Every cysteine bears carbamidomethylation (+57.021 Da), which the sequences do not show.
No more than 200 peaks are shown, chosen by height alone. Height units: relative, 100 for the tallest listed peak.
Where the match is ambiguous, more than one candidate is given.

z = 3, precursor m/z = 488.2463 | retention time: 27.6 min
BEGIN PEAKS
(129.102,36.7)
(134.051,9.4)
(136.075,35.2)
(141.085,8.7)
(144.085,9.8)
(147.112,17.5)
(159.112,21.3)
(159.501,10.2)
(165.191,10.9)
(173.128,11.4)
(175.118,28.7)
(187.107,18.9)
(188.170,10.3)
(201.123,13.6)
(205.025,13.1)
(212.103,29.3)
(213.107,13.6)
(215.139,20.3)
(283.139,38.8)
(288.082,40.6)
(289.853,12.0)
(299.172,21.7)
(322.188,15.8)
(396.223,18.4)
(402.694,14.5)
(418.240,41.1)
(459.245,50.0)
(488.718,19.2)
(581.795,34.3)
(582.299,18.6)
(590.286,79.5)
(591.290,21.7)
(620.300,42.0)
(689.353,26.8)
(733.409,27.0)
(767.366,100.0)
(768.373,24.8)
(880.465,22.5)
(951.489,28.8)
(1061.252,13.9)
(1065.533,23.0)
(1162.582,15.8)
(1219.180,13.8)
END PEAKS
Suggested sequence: VSNPNALFSDDRK
Certainty: 99%
Elemental formula: C62H99N19O22; Calculated mass: 1461.7212 Da; Share of listed intensity explained: 49%; Bonds covered: 8 of 12; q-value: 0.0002; Source protein: Hypothetical lipoprotein (Fjoh_1921, A5FIL5); Protein positions: 212-224; Protein's organism: Flavobacterium johnsoniae
Fragment assignments: 129.102 y1-H2O, 147.112 y1, 159.112 a2, 187.107 b2, 212.103 int. NP, 283.139 b3-H2O, 299.172 int. NAL, 396.223 int. PNAL, 418.240 y3, 581.795 y10++, 582.299 y10++ 13C, 620.300 y5, 767.366 y6, 768.373 y6 13C, 951.489 y8, 1065.533 y9, 1162.582 y10
Likely co-fragmented peptide: DGDVMHFR (2+, m/z 488.72): 175.118 y1, 288.082 b3, 322.188 y2, 459.245 y3, 590.286 y4, 689.353 y5

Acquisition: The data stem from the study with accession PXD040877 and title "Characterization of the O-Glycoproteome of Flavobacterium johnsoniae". Taxon: Flavobacterium johnsoniae UW101. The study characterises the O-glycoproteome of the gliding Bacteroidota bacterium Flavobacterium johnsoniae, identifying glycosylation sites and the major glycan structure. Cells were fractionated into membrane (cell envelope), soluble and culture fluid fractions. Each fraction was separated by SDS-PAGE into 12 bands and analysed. Sample details: strain: UW101; extract: SDS-PAGE gel bands, trypsin digest. The peptides result from digestion with trypsin. Tandem mass spectra were obtained on Orbitrap Fusion Lumos.